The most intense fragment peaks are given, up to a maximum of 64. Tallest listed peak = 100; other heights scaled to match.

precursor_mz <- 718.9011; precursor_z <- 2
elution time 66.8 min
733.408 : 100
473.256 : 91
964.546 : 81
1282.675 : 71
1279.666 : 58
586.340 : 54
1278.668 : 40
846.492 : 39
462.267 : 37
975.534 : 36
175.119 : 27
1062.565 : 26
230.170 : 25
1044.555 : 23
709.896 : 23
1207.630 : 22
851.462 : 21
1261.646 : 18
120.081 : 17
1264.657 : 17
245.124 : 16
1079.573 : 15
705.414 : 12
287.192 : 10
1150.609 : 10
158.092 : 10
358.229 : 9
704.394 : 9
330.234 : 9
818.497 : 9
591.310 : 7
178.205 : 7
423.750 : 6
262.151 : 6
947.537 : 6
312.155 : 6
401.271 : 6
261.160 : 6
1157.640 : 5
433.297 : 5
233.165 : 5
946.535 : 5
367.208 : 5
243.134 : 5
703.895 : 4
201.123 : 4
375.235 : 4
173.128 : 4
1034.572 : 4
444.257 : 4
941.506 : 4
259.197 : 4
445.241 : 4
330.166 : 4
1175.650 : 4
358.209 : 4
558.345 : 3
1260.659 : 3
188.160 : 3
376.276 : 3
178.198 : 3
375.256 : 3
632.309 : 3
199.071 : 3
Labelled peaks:
y1: 175.119
y2: 262.151
y3: 375.235
y4: 462.267
y5: 591.310
y6: 704.394
y7: 851.462
y8: 964.546
y9: 1079.573
y10: 1150.609
b1: 287.192
b2: 358.229
b3: 473.256
b4: 586.340
b5: 733.408
b6: 846.492
b7: 975.534
b8: 1062.565
b9: 1175.650
y1-NH3: 158.092
y2-NH3: 245.124
y3-NH3: 358.209
y4-H2O: 444.257
y4-NH3: 445.241
y8-H2O: 946.535
b8-H2O: 1044.555
b9-H2O: 1157.640
a1: 259.197
a2: 330.234
a4: 558.345
a5: 705.414
a6: 818.497
a7: 947.537
a8: 1034.572
parent-H2O²⁺: 709.896
int. SL-CO: 173.128
int. SL: 201.123
int. IF-CO: 233.165
int. LE: 243.134
int. IF: 261.160
int. LES-H2O: 312.155
int. LES: 330.166
Imm-F: 120.081
whole tag: 230.170
Interpretation: (+229.16)-GADIFLESLSR
Probability correct: 99%
Runners-up: none close
Theoretical neutral mass: 1435.7874 Da
Error: +0.2 ppm
Intensity explained: 74%
Taxon: Mus musculus

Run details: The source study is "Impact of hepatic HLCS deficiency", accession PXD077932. The biological material was derived from Mus musculus. The sample: run type: fraction series; material: liver; genotype: Hlcs floxed; time: 24 h fasted; tmt mix: eGFP-injected control and iCre-injected Hlcs liver knockout; fraction: 6. Proteins were digested with trypsin. Setup: Orbitrap Fusion Lumos, HCD.